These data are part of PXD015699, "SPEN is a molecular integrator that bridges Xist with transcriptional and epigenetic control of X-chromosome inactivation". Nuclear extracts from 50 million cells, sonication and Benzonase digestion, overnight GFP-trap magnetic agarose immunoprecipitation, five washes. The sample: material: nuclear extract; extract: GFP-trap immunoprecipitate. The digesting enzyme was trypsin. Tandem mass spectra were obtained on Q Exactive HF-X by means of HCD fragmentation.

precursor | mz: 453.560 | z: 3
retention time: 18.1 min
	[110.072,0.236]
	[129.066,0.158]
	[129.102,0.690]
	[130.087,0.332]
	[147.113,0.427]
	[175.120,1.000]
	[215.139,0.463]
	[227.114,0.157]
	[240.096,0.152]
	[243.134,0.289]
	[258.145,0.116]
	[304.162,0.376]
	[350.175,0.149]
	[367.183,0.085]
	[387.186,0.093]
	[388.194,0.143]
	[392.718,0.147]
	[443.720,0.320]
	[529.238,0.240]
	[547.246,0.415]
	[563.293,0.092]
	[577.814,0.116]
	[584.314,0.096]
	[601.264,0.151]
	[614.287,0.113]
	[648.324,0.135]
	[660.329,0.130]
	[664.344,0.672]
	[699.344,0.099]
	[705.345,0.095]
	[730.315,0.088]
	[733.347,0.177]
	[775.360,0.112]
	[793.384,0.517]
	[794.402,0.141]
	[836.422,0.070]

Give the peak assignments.
175.120 -> y1, 304.162 -> y2, 547.246 -> y4, 660.329 -> y5, 775.360 -> y6, 584.314 -> b5, 699.344 -> b6, 350.175 -> b6++, 529.238 -> y4-H2O, 227.114 -> b2-NH3

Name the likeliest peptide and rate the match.
SRPKDDLDQER
Confidence in the match: 98%

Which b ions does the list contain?
b5 and b6.